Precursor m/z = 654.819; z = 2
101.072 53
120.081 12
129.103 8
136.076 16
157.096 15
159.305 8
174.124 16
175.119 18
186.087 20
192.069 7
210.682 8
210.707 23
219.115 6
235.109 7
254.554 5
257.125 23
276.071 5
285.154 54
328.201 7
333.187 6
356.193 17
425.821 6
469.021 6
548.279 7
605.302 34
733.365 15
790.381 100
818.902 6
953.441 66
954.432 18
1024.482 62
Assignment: VGQAYGQGTNSAR
Estimated confidence: 99%
Alternatives: none
Theoretical neutral mass: 1307.6218 Da
Share of listed intensity explained: 80%
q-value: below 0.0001
Protein's organism: Bacillus subtilis
Observed mass: 1307.623 Da
Order not shown by the fragments: V1-G2, T9-N10, S11-A12
Assigned peaks:
175.119 y1
333.187 y3
548.279 y5
605.302 y6
733.365 y7
790.381 y8
953.441 y9
1024.482 y10
157.096 b2
285.154 b3
356.193 b4
129.103 a2
186.087 internal-GQ
235.109 internal-AY
257.125 internal-GQA
101.072 imm. Q
136.076 imm. Y

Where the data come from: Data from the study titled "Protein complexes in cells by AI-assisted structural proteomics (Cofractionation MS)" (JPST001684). Sampled organism(s): Bacillus subtilis subsp. subtilis str. 168. The sample: strain: 168. The proteins were cleaved with trypsin. The instrument used was Q Exactive.